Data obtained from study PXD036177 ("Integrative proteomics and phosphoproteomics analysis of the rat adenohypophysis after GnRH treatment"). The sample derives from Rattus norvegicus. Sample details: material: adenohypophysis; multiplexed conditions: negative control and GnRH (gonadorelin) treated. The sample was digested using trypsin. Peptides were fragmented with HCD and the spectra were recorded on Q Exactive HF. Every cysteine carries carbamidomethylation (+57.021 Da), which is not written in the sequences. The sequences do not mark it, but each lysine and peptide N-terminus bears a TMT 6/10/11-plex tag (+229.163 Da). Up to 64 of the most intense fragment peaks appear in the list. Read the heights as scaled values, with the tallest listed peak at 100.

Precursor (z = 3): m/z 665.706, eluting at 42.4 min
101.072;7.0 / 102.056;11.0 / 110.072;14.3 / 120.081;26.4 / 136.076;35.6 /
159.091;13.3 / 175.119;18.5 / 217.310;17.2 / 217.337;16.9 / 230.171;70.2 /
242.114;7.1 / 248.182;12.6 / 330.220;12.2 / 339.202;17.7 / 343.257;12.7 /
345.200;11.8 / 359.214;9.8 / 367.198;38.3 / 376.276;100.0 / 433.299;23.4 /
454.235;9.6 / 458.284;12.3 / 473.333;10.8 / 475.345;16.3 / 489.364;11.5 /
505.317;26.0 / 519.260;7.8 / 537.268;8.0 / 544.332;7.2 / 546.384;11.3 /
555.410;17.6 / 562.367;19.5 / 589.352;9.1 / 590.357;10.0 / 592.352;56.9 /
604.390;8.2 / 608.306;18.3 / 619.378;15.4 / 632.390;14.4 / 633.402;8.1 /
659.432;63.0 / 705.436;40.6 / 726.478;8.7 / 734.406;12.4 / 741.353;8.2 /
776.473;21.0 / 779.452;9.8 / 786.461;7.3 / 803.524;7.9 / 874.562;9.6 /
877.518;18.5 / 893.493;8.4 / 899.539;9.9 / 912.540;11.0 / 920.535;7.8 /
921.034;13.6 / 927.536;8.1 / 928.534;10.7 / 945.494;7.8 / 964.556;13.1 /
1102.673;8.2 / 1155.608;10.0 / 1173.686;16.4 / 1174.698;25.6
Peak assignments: y1 (376.28); y2 (475.35); y4 (659.43); y4²⁺ (330.22); b1 (343.26); b3 (555.41); b5 (726.48); b7 (912.54); b9-H2O (1155.61); E immonium (102.06); Y immonium (136.08); whole tag (230.17)
What it could be:
1. ILVGNEGCTYPSVK - 0.99
PTMs: only the fixed ones
Theoretical neutral mass: 1994.0912 Da
Intensity explained: 33%
Backbone bonds with an ion: 7 of 13
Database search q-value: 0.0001
Taxon: Rattus norvegicus
Precursor neutral mass: 1994.096 Da